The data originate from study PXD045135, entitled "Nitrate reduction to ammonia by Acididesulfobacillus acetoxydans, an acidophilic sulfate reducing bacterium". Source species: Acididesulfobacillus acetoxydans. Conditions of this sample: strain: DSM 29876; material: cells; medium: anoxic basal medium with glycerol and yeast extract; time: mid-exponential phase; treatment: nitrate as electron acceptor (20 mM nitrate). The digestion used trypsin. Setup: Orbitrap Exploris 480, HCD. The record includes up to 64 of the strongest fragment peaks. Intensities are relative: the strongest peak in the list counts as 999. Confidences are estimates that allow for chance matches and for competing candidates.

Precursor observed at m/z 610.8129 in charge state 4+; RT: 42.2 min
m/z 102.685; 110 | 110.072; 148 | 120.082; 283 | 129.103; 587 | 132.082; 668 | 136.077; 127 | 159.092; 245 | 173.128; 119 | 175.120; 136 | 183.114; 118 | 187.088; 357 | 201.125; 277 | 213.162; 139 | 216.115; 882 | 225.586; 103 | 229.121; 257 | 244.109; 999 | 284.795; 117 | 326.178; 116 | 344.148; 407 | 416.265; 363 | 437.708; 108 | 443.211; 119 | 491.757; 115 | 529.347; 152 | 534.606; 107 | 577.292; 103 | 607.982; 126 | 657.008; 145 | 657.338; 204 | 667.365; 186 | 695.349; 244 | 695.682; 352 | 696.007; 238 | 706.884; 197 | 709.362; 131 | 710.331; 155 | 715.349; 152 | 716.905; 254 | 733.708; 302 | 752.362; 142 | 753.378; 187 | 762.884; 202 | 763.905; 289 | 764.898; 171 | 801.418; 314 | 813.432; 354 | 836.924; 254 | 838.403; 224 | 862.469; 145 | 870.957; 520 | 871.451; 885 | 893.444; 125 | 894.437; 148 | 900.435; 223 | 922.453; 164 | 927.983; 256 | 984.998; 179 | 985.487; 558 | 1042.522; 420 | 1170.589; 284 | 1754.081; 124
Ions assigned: {"y1+": 175.120, "y5+": 709.362, "y6+": 838.403, "y9+": 1170.589, "y12++": 763.905, "y13++": 813.432, "y14++": 870.957, "y16++": 984.998, "y16+++": 657.008, "y17++": 1042.522, "y17+++": 695.349, "b2+": 244.109, "y9-NH3++": 577.292, "b16-NH3++": 922.453, "a2+": 216.115, "internal-IDD": 344.148, "imm F": 120.082, "imm Y": 136.077, "imm W": 159.092, "y16+++ 13C": 657.338, "y17+++ 13C": 695.682, "y14++ 13C": 871.451}
Suggested sequence: GWIDDIDVDKIGKFEEEYLR
Match probability: 99%
Elemental formula: C111H166N26O36
Calculated monoisotopic mass: 2439.1958 Da
Error: +10.9 ppm
Backbone bonds with an ion: 10 of 19
Precursor neutral mass: 2439.222 Da